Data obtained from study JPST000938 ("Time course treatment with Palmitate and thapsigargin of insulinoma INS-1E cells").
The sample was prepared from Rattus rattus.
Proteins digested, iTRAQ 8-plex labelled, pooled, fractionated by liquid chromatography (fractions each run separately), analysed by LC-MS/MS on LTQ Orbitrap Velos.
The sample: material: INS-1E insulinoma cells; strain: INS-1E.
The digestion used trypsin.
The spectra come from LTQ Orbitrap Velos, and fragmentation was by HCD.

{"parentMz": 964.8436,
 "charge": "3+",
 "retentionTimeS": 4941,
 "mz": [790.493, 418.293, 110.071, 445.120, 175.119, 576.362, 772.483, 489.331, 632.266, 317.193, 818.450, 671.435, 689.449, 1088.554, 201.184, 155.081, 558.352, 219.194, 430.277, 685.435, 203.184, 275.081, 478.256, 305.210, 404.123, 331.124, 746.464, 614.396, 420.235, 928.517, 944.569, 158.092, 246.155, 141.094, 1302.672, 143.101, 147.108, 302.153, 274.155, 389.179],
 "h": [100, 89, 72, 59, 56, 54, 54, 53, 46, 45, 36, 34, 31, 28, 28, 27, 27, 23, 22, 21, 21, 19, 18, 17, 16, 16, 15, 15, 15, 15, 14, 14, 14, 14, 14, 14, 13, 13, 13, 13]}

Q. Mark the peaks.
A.
| m/z | ion |
|---|---|
| 175.119 | y1 +R |
| 246.155 | y2 +A |
| 317.193 | y3 +A |
| 430.277 | y4 +I |
| 614.396 | y6 +AL |
| 685.435 | y7 +A |
| 928.517 | y9 +NE |
| 1088.554 | y10 +C(+57.02) |
| 418.293 | b1 +(+304.21)-L |
| 489.331 | b2 +A |
| 576.362 | b3 +S |
| 689.449 | b4 +L |
| 790.493 | b5 +T |
| 944.569 | b7 +PG |
| 158.092 | y1-NH3 |
| 558.352 | b3-H2O |
| 671.435 | b4-H2O |
| 772.483 | b5-H2O |
| 155.081 | internal PG |
| 275.081 | internal C(+57.02)N |
| 302.153 | internal PGF |
| 331.124 | internal SGAD |
| 389.179 | internal PGFS |
| 404.123 | internal C(+57.02)NE |
| 305.210 | tag ion |

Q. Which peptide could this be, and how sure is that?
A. (+304.21)-LASLTPGFSGADVANVC(+57.02)NEAALIAAR
Match confidence: confident

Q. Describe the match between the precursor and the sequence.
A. We calculate m/z 964.8445, so the error is -1.0 ppm.

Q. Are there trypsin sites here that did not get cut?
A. None present.